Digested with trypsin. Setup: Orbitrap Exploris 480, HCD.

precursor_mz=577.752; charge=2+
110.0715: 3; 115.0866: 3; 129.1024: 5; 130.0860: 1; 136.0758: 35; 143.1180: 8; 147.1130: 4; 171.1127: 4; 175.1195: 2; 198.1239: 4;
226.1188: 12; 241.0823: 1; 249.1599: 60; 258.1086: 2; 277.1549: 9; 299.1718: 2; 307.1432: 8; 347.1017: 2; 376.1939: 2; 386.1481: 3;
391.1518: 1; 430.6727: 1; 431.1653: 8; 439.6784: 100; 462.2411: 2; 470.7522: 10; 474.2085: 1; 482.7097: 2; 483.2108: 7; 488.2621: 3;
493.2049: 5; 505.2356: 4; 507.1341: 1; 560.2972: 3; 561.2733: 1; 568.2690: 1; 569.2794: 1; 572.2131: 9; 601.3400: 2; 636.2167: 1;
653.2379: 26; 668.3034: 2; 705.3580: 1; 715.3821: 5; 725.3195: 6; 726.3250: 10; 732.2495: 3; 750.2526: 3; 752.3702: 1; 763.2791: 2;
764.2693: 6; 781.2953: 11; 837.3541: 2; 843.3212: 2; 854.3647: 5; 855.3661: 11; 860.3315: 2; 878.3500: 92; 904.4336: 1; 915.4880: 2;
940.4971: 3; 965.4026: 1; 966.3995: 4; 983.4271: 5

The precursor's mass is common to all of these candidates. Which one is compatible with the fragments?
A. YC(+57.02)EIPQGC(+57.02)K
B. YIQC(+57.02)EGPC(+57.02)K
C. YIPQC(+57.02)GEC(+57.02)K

C: YIPQC(+57.02)GEC(+57.02)K.

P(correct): 99%
Fragment assignments: 129.10 y1-H2O+ | 130.09 y1-NH3+ | 136.08 imm. Y | 147.11 y1+ | 198.12 int PQ-CO | 226.12 int PQ | 249.16 a2+ | 277.15 b2+ | 307.14 y2+ | 347.10 int C(+57.02)GE | 386.15 int PQC(+57.02) | 391.15 y6++ | 430.67 y7-H2O++ | 431.17 y7-NH3++ | 439.68 y7++ | 493.20 y4+ | 507.13 int C(+57.02)GEC(+57.02) | 572.21 int PQC(+57.02)GE | 636.22 y5-NH3+ | 653.24 y5+ | 763.28 y6-H2O+ | 764.27 y6-NH3+ | 781.30 y6+ | 860.33 y7-H2O+ | 878.35 y7+